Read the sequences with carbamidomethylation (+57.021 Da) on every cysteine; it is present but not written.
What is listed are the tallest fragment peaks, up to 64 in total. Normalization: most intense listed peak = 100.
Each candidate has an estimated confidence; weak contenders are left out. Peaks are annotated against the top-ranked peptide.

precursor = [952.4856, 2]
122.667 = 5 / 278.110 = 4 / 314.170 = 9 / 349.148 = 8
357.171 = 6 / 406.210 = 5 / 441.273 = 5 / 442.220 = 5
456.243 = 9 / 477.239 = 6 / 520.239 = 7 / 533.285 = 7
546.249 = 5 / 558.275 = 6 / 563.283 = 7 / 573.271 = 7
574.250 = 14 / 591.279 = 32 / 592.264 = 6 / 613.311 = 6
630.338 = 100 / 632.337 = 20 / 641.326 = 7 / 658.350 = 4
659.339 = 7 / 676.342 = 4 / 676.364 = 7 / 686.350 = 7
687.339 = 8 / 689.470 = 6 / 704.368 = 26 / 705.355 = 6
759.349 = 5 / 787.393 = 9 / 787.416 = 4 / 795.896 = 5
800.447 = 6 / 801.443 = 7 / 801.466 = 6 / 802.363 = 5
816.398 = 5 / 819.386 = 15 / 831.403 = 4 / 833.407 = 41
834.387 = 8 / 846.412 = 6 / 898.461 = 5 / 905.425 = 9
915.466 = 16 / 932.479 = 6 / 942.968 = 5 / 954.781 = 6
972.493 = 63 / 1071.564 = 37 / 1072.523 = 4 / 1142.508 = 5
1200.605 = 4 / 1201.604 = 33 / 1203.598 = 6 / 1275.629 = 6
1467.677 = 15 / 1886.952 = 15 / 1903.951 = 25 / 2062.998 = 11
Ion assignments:
y5	630.338
y9	972.493
b7	833.407
y10	1071.564
b5	591.279
b6	704.368
prec	1903.951
y8	915.466
b5-NH3	574.250
internal-NIEV	456.243
y14-NH3++	787.393
b3	314.170
b6-NH3	687.339
b6-H2O	686.350
a6	676.364
a5	563.283
b5-H2O	573.271
internal-YNIE	520.239
y4	533.285
b8	932.479
y5-NH3	613.311
y13-H2O++	705.355
b4	477.239
y7	800.447
y8-NH3	898.461
y14++	795.896
y11	1200.605
y15++	831.403
Peptide candidates: {"EIAYNIEVGDGIPQMVR": "very high, 99%"}
PTMs: none
Elemental formula: C83H134N22O27S
Error: +3.0 ppm
Share of listed intensity explained: 63%
Backbone bonds with an ion: 11 of 16
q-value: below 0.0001
Species: Schizosaccharomyces pombe

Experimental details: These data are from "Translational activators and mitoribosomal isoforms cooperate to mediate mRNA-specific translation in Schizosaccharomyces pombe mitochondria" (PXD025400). Species: Schizosaccharomyces pombe 927. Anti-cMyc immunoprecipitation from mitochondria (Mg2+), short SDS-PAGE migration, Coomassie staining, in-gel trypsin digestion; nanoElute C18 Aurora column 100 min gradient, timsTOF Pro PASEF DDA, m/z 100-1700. The digestion used trypsin. Note that the instrument was timsTOF Pro.